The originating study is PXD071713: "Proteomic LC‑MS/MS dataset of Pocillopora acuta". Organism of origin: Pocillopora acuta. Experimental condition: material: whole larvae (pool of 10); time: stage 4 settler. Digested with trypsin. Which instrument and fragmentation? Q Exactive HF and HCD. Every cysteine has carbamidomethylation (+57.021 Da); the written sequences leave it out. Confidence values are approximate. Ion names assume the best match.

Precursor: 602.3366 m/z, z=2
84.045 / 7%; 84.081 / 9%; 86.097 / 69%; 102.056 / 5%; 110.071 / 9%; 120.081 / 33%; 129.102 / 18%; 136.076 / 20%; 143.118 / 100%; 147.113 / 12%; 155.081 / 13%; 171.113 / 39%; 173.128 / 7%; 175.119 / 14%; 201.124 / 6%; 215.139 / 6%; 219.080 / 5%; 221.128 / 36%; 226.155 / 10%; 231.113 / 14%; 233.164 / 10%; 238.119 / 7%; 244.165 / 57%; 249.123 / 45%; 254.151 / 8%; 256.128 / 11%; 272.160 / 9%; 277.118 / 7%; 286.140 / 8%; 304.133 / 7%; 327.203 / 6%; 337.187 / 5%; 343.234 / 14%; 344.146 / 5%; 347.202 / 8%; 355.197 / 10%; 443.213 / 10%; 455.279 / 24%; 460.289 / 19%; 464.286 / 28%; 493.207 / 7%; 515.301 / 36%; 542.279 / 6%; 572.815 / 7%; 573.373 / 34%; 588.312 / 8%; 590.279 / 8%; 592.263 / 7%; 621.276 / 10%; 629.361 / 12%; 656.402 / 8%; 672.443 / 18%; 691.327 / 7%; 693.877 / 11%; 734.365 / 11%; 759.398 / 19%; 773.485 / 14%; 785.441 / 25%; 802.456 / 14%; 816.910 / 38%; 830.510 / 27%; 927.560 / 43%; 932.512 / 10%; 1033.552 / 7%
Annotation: 84.045 -> imm. E-H2O | 84.081 -> imm. K-NH3 | 86.097 -> imm. L/I | 102.056 -> imm. E | 120.081 -> imm. F | 129.102 -> y1-H2O | 143.118 -> a2 | 147.113 -> y1 | 171.113 -> b2 | 226.155 -> y2-H2O | 244.165 -> y2 | 254.151 -> b3-H2O | 272.160 -> b3 | 343.234 -> y3 | 344.146 -> int EDV | 443.213 -> int EDVV | 656.402 -> y6 | 785.441 -> y7 | 932.512 -> y8 | 1033.552 -> y9
Proposed peptide: GITFEDVVVPK
Probability: 99%
Alternative assignments: none
PTMs: none | Theoretical neutral mass: 1202.6547 Da | Backbone bonds with an ion: 7 of 10 | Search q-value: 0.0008 | Order not fixed by the main ion series: G1-I2, D6-V8